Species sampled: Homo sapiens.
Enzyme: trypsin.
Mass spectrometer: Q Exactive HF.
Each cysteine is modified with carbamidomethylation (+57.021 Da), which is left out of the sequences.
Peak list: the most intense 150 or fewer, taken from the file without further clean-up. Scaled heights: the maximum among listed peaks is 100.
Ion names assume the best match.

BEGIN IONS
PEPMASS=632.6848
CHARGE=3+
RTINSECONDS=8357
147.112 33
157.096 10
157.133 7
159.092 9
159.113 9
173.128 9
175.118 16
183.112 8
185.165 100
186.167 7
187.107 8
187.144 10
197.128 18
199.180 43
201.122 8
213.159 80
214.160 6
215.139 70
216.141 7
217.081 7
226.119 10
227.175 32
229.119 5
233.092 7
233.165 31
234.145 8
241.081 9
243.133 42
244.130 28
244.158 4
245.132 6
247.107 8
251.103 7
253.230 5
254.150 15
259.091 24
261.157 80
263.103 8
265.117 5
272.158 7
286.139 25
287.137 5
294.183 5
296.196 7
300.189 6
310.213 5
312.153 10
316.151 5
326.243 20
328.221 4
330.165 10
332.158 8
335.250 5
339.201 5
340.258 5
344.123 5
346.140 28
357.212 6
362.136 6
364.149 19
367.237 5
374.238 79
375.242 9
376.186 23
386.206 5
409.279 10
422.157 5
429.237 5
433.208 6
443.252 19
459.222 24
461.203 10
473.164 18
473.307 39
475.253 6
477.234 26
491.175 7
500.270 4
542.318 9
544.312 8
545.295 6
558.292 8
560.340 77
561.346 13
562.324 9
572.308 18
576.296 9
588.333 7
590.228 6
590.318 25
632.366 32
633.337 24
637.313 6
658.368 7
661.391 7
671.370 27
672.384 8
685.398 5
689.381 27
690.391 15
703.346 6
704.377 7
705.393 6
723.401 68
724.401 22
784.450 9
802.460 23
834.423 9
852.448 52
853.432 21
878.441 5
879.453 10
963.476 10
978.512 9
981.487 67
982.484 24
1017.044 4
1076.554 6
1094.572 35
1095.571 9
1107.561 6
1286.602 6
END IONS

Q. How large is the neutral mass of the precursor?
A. Using (m/z − 1.00728) × 3, the mass is 1895.033 Da.

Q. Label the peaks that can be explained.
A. 147.11 y1, 159.11 internal SV-CO, 185.17 a2, 186.17 a2 isotope, 187.11 internal SV, 187.14 internal TL-CO, 197.13 internal TL-H2O, 199.18 internal LL-CO, 213.16 b2, 214.16 b2 isotope, 215.14 internal TL, 216.14 internal TL isotope, 217.08 internal DT, 227.18 internal LL, 233.09 internal YS-H2O, 241.08 internal EE-H2O, 243.13 internal LE, 244.13 y2-NH3, 245.13 y2-NH3 isotope, 251.10 internal YS, 259.09 internal EE, 261.16 y2, 263.10 internal FD, 272.16 y5-NH3^2, 300.19 internal SVL, 310.21 internal TLL-H2O, 312.15 internal DTL-H2O, 326.24 b3, 328.22 internal TLL, 330.17 internal DTL, 346.14 internal FDT-H2O, 357.21 y3-NH3, 364.15 internal FDT, 374.24 y3, 375.24 y3 isotope, 376.19 internal LFD, 422.16 internal EEY, 443.25 internal DTLL, 473.31 b4, 475.25 internal VLFD, 477.23 internal LFDT, 560.34 y5, 561.35 y5 isotope, 588.33 b5, 661.39 a6, 671.37 b6-H2O, 689.38 b6, 690.39 b6 isotope, 705.39 y6-H2O, 723.40 y6, 724.40 y6 isotope, 784.45 b7-H2O, 802.46 b7, 834.42 y7-H2O, 852.45 y7, 963.48 y8-H2O, 981.49 y8, 982.48 y8 isotope, 1076.55 y9-H2O, 1094.57 y9, 1095.57 y9 isotope

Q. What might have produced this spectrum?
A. IVLFDTLLEEYSVLNK (very strong)

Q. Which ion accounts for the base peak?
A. The peak at m/z 185.165 is the ion a2, which here means the first 2 residues (IV), charge 1+, minus CO.

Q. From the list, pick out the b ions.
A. b2, b3, b4, b5, b6 and b7.

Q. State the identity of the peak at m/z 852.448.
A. The identity of the m/z 852.448 peak is y7: the last 7 residues (EYSVLNK), charge 1+.

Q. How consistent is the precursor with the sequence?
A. The calculated m/z equals 632.6837; accordingly, the error equals +1.8 ppm.